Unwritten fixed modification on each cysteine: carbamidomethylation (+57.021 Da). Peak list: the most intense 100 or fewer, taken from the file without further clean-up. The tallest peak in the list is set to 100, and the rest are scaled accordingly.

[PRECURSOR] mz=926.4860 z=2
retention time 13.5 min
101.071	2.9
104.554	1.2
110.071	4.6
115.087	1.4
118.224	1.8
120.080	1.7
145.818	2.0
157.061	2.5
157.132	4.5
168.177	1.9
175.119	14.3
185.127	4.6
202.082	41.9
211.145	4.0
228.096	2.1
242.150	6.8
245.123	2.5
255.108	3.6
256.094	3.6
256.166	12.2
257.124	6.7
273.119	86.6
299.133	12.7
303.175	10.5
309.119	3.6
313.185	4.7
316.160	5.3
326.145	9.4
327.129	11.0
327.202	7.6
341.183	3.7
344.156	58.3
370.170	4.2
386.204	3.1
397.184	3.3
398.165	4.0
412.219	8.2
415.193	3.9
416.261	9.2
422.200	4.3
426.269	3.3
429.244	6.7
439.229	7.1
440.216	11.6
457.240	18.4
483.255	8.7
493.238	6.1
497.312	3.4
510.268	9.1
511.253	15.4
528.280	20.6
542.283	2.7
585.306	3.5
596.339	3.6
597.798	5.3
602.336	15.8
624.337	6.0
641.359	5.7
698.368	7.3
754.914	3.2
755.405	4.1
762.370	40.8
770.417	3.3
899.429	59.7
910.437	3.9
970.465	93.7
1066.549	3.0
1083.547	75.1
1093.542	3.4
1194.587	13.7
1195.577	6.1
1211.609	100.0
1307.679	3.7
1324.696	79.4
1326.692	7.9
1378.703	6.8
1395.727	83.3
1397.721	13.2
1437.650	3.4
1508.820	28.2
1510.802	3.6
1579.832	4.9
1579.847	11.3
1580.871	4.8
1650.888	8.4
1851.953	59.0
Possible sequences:
- SNAALALQLAHCWLQR	high, 99%
Formula: C81H130N26O22S; Calculated mass: 1850.9574 Da; Intensity explained: 87%; Bond coverage: 14 of 15; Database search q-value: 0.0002; Observed mass: 1850.957 Da
Labelled peaks: {"175.119": "y1", "303.175": "y2", "416.261": "y3", "602.336": "y4", "762.370": "y5", "899.429": "y6", "970.465": "y7", "1083.547": "y8", "542.283": "y8 2+", "1211.609": "y9", "1324.696": "y10", "1395.727": "y11", "698.368": "y11 2+", "1508.820": "y12", "754.914": "y12 2+", "1579.847": "y13", "1650.888": "y14", "202.082": "b2", "273.119": "b3", "344.156": "b4", "457.240": "b5", "528.280": "b6", "641.359": "b7", "1194.587": "y9-NH3", "597.798": "y9-NH3 2+", "1378.703": "y11-NH3", "255.108": "b3-H2O", "256.094": "b3-NH3", "326.145": "b4-H2O", "327.129": "b4-NH3", "439.229": "b5-H2O", "440.216": "b5-NH3", "510.268": "b6-H2O", "511.253": "b6-NH3", "624.337": "b7-NH3", "245.123": "a3", "316.160": "a4", "429.244": "a5", "1851.953": "precursor", "157.132": "internal AL-CO", "185.127": "internal AL", "242.150": "internal LQ", "256.166": "internal AAL", "257.124": "internal NAA", "313.185": "internal ALQ", "327.202": "internal AALA", "426.269": "internal LALQ", "101.071": "imm(Q)", "110.071": "imm(H)"}

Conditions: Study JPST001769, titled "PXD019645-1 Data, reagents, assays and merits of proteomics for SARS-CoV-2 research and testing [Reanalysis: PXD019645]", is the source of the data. The data also served to build spectral libraries for DIA and PRM assays of SARS-CoV-2 proteins. Proteins were cut into peptides with trypsin. Mass spectrometer used: Orbitrap Fusion Lumos.